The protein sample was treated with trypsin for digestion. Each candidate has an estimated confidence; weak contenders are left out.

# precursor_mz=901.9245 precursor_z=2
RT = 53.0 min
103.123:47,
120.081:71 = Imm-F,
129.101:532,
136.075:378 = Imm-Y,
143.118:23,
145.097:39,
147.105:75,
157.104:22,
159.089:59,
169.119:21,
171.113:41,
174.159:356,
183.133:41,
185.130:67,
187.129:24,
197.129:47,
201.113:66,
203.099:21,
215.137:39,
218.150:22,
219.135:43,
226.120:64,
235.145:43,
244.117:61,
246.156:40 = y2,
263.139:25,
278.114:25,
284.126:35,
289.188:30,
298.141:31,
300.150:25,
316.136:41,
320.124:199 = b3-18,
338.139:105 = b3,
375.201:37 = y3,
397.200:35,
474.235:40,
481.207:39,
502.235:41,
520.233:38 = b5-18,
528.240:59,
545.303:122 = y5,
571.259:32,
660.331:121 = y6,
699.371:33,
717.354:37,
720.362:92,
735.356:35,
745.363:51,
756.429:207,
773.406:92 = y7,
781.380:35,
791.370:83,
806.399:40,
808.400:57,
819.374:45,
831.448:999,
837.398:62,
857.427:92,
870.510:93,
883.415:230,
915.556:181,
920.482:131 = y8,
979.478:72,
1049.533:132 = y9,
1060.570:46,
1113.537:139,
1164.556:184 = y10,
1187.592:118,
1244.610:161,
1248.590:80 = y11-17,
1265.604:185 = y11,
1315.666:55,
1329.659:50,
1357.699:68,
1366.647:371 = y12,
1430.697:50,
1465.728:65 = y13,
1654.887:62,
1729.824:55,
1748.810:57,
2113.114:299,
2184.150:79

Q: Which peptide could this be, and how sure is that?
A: SSYVTTDEFLDAVEAR, 99%

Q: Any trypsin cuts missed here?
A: Count: 0.

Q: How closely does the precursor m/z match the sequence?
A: The deviation from the calculated m/z of 901.9258 is -1.4 ppm.

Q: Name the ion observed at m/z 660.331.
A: That peak, m/z 660.331, is y6: the last 6 residues (DAVEAR), charge 1+.

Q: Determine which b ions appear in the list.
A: b3.